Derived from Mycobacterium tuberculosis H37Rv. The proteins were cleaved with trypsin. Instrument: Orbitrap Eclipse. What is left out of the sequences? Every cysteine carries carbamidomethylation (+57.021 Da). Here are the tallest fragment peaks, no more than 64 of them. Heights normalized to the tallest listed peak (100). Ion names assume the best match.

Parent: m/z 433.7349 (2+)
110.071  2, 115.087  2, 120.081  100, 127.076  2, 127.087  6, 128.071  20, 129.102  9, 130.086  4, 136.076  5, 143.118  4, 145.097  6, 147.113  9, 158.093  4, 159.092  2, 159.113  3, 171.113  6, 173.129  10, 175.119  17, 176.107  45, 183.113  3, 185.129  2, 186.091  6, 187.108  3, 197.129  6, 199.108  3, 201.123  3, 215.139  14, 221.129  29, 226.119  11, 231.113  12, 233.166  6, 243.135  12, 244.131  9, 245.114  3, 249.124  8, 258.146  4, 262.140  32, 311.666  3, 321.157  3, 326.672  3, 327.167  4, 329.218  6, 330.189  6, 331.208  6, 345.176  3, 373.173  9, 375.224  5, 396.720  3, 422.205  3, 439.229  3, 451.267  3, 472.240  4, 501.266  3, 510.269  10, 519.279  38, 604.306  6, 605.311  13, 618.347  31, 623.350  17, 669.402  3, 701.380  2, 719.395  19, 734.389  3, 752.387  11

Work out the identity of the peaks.
y1+ +K 147.113
y2+ +D 262.140
y3+ +I 375.224
y5+ +SG 519.279
y6+ +V 618.347
y7+ +T 719.395
b2+ +FT 249.124
y1-H2O+ 129.102
y1-NH3+ 130.086
y2-H2O+ 244.131
y2-NH3+ 245.114
y5-H2O+ 501.266
y7-H2O+ 701.380
b2-H2O+ 231.113
a2+ 221.129
internal GI-CO 143.118
internal VS-CO 159.113
internal GI 171.113
internal TV-CO 173.129
internal TV-H2O 183.113
internal VS 187.108
internal TV 201.123
internal SGI 258.146
internal TVSG 345.176
internal SGID 373.173
F immonium 120.081

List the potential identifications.
FTVSGIDK (0.99)

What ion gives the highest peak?
For m/z 120.081, the assignment is F immonium: the immonium ion of phenylalanine.

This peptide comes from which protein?
Large ribosomal subunit protein uL6 (rplF, P9WH81), residues 132 to 139.